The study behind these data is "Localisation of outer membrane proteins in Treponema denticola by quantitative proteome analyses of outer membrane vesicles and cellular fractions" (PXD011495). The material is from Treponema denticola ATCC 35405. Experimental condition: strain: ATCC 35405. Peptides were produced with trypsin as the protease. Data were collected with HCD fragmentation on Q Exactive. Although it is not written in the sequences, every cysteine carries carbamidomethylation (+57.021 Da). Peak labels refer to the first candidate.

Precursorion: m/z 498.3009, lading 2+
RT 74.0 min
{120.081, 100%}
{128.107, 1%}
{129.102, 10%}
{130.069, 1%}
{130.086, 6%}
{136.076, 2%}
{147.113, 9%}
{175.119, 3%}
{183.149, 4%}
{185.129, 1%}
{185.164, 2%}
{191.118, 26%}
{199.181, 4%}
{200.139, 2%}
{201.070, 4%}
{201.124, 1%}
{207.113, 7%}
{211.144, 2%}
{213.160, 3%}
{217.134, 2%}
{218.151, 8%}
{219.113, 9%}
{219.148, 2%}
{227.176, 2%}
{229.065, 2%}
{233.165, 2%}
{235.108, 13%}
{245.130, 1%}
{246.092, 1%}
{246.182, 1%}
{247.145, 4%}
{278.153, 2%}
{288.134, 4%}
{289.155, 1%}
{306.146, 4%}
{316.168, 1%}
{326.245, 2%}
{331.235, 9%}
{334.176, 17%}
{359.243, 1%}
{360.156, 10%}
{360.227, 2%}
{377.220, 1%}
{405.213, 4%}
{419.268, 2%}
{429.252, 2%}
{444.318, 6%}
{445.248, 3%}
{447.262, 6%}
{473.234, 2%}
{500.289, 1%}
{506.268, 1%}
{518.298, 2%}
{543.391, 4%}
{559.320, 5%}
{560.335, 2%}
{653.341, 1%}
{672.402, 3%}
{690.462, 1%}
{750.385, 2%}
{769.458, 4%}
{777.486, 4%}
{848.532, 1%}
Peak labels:
  120.081 imm F
  129.102 y_1-H2O
  130.086 y_1-NH3
  147.113 y_1
  185.129 internal LA
  185.164 internal VI-CO
  191.118 a_2
  199.181 internal IL-CO
  200.139 y_2-H2O
  201.124 y_2-NH3
  207.113 internal SF-CO
  213.160 internal VI
  218.151 y_2
  219.113 b_2
  219.148 internal FV-CO
  227.176 internal IL
  235.108 internal SF
  247.145 internal FV
  278.153 a_3
  288.134 b_3-H2O
  306.146 b_3
  316.168 internal SFV-H2O
  326.245 internal VIL
  331.235 y_3
  334.176 internal SFV
  360.227 internal FVI
  405.213 internal ASFV
  444.318 y_4
  447.262 internal SFVI
  543.391 y_5
  690.462 y_6
  777.486 y_7
  848.532 y_8
Putative peptide: FASFVILAK
Reliability: 0.99
Formula: C50H78N10O11; Calculated mass: 994.5852 Da; Error: +2.1 ppm; Matched intensity: 80%; Cleavages seen: 8 of 8; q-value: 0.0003; Observed mass: 994.587 Da; Order taken from the database: none